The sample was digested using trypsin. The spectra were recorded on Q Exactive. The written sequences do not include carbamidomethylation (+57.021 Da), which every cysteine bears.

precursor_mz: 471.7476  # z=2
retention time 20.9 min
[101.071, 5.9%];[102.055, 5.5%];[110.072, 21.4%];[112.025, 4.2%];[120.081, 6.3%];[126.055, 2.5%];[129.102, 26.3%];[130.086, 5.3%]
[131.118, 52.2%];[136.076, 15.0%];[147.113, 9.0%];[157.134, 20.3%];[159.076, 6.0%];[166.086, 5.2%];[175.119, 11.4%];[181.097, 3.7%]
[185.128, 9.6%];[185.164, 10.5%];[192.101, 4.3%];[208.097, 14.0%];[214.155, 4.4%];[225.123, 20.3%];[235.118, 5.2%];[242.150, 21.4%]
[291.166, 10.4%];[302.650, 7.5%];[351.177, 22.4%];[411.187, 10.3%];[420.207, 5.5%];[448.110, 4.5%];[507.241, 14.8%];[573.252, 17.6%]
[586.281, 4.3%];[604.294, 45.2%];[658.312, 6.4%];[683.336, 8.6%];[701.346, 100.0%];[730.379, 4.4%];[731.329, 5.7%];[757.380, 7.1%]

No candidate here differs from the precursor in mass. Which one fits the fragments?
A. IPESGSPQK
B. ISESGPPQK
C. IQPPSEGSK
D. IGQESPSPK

The answer is IQPPSEGSK, option C. Totals of matched b and y ions: 1 for A, 1 for B, 9 for C and 1 for D.

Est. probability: 99%
Fragment matches:
101.071 Q immonium
102.055 E immonium
129.102 y1-H2O
130.086 y1-NH3
147.113 y1
214.155 a2
225.123 b2-NH3
242.150 b2
291.166 y3
302.650 y6++
351.177 y7++
411.187 internal PPSE
420.207 y4
507.241 y5
586.281 y6-H2O
604.294 y6
683.336 y7-H2O
701.346 y7